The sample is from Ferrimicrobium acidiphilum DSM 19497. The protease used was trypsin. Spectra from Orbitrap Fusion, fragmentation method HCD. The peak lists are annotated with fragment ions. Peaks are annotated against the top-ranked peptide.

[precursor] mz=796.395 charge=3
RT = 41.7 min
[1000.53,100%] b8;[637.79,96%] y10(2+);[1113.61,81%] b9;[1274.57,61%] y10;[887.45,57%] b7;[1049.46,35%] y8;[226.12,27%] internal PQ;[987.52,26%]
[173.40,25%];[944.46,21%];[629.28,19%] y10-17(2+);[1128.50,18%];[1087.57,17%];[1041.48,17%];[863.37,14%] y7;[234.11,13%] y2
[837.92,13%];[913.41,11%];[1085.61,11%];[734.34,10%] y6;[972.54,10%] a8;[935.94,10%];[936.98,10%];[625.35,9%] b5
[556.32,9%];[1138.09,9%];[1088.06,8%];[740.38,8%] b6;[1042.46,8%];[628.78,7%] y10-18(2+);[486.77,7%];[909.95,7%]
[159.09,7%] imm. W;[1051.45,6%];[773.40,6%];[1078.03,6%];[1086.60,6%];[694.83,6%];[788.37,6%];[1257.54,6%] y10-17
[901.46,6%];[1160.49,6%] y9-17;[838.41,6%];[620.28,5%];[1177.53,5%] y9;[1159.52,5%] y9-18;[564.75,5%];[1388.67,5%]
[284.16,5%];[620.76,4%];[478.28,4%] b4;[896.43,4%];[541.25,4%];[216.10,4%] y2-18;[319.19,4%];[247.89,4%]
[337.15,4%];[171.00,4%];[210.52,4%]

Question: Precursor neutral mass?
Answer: 2386.163 Da, found by subtracting 1.00728 from the m/z and multiplying the difference by 3.

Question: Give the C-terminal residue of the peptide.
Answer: Glutamine, i.e. Q.

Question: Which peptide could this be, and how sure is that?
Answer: LVQHFDFLIPQWEKEDQSQ
Confidence: 99%

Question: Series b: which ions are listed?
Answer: b4, b5, b6, b7, b8 and b9.

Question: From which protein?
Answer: DNA-directed RNA polymerase subunit beta (rpoB, A0A0D8FWV3), residues 213 to 231.

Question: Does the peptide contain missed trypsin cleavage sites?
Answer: The count is 1, after K14.